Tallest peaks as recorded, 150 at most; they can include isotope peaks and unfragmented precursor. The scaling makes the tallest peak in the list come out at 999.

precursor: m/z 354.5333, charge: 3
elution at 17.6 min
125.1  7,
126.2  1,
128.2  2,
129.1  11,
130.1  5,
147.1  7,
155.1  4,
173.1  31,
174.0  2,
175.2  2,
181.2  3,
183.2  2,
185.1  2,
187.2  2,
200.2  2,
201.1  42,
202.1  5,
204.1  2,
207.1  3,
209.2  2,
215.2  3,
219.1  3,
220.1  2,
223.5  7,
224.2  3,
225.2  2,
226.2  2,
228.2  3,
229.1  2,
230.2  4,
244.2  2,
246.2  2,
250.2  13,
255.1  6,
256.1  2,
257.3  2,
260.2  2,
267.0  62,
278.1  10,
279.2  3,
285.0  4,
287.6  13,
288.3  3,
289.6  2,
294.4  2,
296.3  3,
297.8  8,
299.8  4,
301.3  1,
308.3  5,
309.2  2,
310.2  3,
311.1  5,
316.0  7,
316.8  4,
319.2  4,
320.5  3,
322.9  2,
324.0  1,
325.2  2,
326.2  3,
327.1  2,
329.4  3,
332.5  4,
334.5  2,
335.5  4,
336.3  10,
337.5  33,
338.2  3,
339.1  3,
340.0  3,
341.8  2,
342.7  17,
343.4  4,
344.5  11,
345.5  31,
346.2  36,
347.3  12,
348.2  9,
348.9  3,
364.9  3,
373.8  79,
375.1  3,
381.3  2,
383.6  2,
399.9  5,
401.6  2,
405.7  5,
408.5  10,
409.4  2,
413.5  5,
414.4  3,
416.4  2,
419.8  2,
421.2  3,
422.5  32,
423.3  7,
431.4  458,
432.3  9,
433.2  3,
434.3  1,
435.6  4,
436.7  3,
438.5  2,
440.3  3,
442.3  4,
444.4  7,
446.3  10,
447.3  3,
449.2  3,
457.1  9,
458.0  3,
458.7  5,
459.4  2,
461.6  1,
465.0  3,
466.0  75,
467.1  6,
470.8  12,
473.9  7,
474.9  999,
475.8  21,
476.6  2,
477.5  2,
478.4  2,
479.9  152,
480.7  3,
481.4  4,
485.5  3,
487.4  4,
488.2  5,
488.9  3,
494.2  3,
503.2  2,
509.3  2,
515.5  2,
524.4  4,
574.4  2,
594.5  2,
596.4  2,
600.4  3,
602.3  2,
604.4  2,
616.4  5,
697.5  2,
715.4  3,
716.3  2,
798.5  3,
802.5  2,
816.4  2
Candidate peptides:
- LSN(deam)GDKVTVK (high, 95%)
Modifications: deamidation on N3; Molecular formula: C45H80N12O17; Mass error: +1.5 ppm; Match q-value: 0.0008; Protein: Zinc-ribbon domain-containing protein (SAMN02745229_03081, A0A1M6B3I8); Position in protein: 186-195; Neutral mass: 1060.578 Da
Interpreted peaks:
173.1	a2
201.1	b2
345.5	y6 2+
373.8	y7 2+
422.5	y8-H2O 2+
431.4	y8 2+
466.0	y9-H2O 2+
474.9	y9 2+

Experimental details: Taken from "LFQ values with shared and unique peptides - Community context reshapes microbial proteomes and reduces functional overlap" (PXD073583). Cell pellets sonicated, proteins separated by SDS-PAGE with in-gel digestion, or S-Trap plus basic pH reversed-phase fractionation for pairwise pellets; supernatants enriched with StrataClean beads then gel. C18 nanoLC, CID data-dependent MS/MS on LTQ Orbitrap, Velos Pro or Elite. The enzyme used for digestion was trypsin. Peptide fragmentation: CID. Fragments were measured at unit resolution, so match them within 0.5 m/z.